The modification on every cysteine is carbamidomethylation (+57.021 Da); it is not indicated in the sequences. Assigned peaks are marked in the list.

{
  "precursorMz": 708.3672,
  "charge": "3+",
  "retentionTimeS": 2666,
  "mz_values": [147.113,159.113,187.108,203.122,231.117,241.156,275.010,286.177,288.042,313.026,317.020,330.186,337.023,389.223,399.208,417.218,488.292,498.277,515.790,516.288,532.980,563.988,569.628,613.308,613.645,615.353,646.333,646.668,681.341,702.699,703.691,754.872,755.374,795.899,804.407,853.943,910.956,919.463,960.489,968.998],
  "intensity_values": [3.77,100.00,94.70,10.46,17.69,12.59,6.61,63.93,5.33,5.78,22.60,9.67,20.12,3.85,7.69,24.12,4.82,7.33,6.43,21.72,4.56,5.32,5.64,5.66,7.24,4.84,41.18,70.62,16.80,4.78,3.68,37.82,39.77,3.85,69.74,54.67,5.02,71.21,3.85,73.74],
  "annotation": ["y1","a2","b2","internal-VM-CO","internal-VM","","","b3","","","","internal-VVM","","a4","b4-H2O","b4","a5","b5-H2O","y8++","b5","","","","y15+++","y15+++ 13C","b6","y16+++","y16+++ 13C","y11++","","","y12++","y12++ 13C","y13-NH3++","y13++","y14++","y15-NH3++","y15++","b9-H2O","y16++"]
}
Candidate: SVVMVVFSEDKNRDEQLK
Estimated confidence: fairly confident, 90%
PTMs: none
Mass error: +3.3 ppm
Intensity explained: 90%
Species: Homo sapiens

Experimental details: organism=Homo sapiens. The enzyme used for digestion was trypsin. Fragmentation: HCD.